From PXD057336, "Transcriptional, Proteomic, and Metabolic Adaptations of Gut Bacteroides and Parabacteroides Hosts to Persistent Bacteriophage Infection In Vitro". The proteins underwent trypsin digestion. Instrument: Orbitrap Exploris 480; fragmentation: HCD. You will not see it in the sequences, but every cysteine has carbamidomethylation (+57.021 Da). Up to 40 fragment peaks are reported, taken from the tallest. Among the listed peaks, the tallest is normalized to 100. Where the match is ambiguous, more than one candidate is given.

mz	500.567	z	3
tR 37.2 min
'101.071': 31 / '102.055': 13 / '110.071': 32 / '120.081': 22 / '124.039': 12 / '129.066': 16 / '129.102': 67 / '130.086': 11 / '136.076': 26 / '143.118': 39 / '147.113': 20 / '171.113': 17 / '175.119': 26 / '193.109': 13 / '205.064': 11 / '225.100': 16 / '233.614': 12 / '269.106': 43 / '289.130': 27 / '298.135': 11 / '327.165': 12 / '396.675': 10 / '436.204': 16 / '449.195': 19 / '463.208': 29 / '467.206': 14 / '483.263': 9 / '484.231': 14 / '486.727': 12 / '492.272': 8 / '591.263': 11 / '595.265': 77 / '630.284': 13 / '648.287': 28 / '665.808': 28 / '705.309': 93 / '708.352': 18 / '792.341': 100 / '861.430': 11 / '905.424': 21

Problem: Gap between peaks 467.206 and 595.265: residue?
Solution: The peaks are 128.059 apart, matching glutamine (Q) with residue mass 128.059.

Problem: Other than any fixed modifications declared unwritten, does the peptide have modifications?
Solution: Nope.

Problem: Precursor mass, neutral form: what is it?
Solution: The neutral mass is 1498.679 Da, from (m/z − 1.00728) × 3.

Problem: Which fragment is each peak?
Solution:
175.12: y_1+ +R
463.21: y_3+ +CQ
591.26: y_4+ +Q
648.29: y_5+ +G
705.31: y_6+ +G
792.34: y_7+ +S
396.68: y_7++
905.42: y_8+ +L
269.11: b_2+ +HM
467.21: b_4+ +PT
595.27: b_5+ +Q
298.14: b_5++
708.35: b_6+ +L
449.20: b_4-H2O+
225.10: b_4-H2O++
289.13: b_5-H2O++
327.17: internal PTQ
101.07: imm(Q)
110.07: imm(H)

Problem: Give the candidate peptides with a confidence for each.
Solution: {"HMPTQLSGGQCQR": "99%"}

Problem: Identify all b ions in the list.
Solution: b2, b4, b5 and b6.

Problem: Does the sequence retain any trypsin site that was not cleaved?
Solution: No.